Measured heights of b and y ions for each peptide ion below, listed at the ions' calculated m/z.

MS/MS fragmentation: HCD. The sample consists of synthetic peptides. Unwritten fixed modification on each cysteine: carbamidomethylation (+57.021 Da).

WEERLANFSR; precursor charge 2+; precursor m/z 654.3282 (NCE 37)
<175.119, 55> [y1]
<262.151, 10> [y2]
<316.129, 14> [b2]
<409.219, 7> [y3]
<432.246, 38> [y7^2+]
<496.767, 100> [y8^2+]
<523.262, 14> [y4]
<561.289, 7> [y9^2+]
<594.299, 31> [y5]
<601.273, 14> [b4]
<707.383, 38> [y6]
<714.357, 3> [b5]
<785.394, 7> [b6]
<899.437, 24> [b7]
<1046.505, 7> [b8]
<1133.537, 10> [b9]

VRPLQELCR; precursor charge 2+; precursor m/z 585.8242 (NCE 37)
<175.119, 46> [y1]
<233.660, 1> [b4^2+]
<256.177, 25> [b2]
<297.690, 5> [b5^2+]
<335.150, 6> [y2]
<362.211, 4> [b6^2+]
<448.234, 27> [y3]
<458.239, 14> [y7^2+]
<466.314, 16> [b4]
<594.372, 17> [b5]
<705.335, 20> [y5]
<723.415, 44> [b6]
<818.419, 14> [y6]
<836.499, 18> [b7]
<915.472, 100> [y7]
<996.530, 10> [b8]

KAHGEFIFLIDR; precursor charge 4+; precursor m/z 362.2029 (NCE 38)
<113.071, 2> [b3^3+]
<175.119, 100> [y1]
<200.139, 3> [b2]
<202.119, 2> [y3^2+]
<262.135, 4> [b5^2+]
<290.146, 55> [y2]
<335.669, 15> [b6^2+]
<337.198, 6> [b3]
<392.211, 2> [b7^2+]
<394.220, 3> [b4]
<403.230, 92> [y3]
<516.314, 30> [y4]
<523.262, 17> [b5]
<636.343, 1> [b11^2+]
<663.382, 3> [y5]
<670.331, 39> [b6]
<783.415, 11> [b7]